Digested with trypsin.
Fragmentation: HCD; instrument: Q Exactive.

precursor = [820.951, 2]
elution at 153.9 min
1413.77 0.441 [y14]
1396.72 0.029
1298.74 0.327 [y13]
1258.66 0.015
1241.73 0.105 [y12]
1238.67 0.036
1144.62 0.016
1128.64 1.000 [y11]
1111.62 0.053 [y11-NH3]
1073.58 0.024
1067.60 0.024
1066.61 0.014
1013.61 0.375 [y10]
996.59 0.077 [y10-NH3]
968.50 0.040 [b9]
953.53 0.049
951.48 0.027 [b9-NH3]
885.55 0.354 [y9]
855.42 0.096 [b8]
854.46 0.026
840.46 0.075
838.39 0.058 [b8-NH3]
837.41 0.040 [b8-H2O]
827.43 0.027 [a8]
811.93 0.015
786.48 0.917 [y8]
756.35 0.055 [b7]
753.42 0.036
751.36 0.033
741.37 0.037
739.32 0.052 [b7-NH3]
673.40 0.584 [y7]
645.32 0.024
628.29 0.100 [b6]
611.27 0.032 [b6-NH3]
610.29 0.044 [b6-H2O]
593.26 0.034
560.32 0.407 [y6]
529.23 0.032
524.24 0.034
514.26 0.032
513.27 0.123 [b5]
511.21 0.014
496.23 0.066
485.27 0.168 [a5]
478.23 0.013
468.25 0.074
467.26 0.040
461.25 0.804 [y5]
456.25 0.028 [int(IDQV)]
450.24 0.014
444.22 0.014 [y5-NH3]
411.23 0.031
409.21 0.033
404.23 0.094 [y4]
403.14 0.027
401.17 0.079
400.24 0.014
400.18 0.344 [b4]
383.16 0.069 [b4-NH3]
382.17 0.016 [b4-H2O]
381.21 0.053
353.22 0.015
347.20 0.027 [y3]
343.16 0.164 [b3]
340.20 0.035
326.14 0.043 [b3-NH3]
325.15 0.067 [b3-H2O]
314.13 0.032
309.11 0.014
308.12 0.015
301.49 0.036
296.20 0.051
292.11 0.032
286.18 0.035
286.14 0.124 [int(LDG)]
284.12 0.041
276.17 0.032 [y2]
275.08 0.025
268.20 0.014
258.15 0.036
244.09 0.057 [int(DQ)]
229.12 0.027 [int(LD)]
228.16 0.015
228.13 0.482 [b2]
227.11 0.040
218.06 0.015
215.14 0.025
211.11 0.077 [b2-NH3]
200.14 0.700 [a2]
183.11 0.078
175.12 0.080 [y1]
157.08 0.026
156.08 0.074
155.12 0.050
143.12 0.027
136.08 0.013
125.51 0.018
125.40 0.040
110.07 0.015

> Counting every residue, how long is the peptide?
16 residues long.

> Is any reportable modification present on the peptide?
The answer is no.

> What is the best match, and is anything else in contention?
1. NLDGIDQVILVGGATR (prob. 0.99)

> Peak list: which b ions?
b2, b3, b4, b5, b6, b7, b8 and b9.

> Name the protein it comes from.
Hypoxia up-regulated protein 1 (HYOU1, Q5ZLK7, Gallus gallus), residues 365 to 380 (not unique: other genes encoding it, 1).

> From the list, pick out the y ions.
y1, y2, y3, y4, y5, y6, y7, y8, y9, y10, y11, y12, y13 and y14.

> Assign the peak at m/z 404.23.
The ion y4 gives the peak at m/z 404.23; it corresponds to the last 4 residues (GATR), charge 1+.